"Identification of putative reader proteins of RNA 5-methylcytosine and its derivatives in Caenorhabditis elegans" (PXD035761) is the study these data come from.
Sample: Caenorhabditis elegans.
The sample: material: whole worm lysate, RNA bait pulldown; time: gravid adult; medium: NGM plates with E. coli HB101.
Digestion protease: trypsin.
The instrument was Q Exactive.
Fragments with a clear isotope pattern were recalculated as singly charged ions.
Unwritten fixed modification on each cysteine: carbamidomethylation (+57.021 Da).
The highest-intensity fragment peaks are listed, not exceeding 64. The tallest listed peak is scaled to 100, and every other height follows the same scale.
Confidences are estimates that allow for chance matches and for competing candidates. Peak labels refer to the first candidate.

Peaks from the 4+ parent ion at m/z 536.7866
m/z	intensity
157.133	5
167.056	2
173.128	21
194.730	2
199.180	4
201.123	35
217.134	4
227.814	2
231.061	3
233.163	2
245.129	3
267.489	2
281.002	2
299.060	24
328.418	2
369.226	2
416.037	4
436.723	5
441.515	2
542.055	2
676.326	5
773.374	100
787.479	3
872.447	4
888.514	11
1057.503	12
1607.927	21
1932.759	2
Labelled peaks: 173.128 [a2], 201.123 [b2], 245.129 [y6^3+], 773.374 [y13^2+], 872.447 [y15^2+]
Potential peptides:
1) VTSLVVEETAPWVVSDEKR: toss-up
Observed mass: 2143.117 Da